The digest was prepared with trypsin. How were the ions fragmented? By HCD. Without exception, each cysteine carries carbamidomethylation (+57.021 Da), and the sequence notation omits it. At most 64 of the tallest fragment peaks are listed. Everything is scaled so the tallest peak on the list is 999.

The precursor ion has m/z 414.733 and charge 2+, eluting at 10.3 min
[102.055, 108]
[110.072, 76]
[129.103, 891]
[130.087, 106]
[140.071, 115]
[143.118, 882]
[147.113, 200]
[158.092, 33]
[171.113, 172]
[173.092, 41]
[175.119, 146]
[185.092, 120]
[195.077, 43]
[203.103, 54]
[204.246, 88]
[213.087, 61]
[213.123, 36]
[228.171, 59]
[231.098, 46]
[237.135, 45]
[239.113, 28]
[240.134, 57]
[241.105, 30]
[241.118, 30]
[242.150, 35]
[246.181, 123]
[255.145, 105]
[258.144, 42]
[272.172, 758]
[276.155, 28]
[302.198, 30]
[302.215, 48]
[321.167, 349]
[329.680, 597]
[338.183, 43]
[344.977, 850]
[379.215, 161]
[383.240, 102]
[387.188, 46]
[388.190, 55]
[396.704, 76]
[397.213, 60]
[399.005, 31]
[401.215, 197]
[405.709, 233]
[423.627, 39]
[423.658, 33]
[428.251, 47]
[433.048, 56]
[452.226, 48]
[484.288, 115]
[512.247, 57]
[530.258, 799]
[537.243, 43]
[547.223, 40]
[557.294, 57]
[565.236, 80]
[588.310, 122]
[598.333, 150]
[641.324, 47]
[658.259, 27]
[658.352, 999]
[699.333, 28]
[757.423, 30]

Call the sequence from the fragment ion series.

Precursor m/z = 414.733, charge = 2+, neutral mass = 827.451 Da.

The y ions, taken from the C-terminus, build up from water plus a proton (19.018):
y1 175.119: +156.101 = R
y2 272.172: +97.053 = P
y3 401.215: +129.043 = E
y4 530.258: +129.043 = E
y5 658.352: +128.094 = K
y6 757.423: +99.071 = V
Difference between MH+ and the last y ion: 71.04 = A

b ions read from the N-terminal end; the starting point is a proton (1.007):
b2 171.113: +170.106 = a gap (could be A + V, or G + L/I, in either order)
b4 428.251: +257.138 = a gap (could be E + K, or R + T, in either order)
b5 557.294: +129.043 = E
From the end of the b ladder to the whole peptide (MH+, less water): 253.15 = a gap (could be P + R, in either order)

Match: AVKEEPR, calculated mass 827.450 Da.

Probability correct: 0.99
Assignments: 102.055 = Imm-E | 143.118 = a2 | 158.092 = y1-17 | 171.113 = b2 | 175.119 = y1 | 228.171 = internal-VK | 240.134 = internal-KE-18 | 255.145 = y2-17 | 258.144 = internal-KE | 272.172 = y2 | 321.167 = y5-17^2 | 329.680 = y5^2 | 379.215 = y6^2 | 387.188 = internal-KEE | 401.215 = y3 | 428.251 = b4 | 512.247 = y4-18 | 530.258 = y4 | 557.294 = b5 | 641.324 = y5-17 | 658.352 = y5 | 757.423 = y6